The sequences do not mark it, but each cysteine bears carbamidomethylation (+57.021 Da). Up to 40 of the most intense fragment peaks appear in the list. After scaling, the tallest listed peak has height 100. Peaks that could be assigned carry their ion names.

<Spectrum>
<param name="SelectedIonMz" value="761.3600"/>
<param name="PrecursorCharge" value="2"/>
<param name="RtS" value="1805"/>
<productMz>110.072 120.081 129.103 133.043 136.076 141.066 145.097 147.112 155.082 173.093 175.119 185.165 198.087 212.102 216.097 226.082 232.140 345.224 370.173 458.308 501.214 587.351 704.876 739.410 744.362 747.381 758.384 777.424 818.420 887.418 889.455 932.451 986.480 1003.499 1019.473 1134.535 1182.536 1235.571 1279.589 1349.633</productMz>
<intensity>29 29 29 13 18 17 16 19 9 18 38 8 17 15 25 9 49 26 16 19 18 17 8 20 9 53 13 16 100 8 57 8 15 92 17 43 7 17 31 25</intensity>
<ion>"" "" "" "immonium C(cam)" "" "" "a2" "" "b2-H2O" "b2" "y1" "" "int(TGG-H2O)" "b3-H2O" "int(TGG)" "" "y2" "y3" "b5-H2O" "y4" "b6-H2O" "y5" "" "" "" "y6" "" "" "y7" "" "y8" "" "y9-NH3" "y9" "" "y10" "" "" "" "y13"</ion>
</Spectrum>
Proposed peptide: ATGGTMNAACELLGR - firm
PTMs: only the fixed ones
Precursor error: -1.4 ppm
Share of listed intensity explained: 69%
Protein: Adenine phosphoribosyltransferase (APRT, P07741)
Species: Homo sapiens
Observed mass: 1520.705 Da

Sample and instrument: The sample was sourced from Homo sapiens. Recorded for this sample: run type: fraction series; strain: Hep3B; material: cells; health: hepatocellular carcinoma; method: Q Exactive, data-dependent LC-MS/MS; fraction: fraction 7. These are HCD spectra.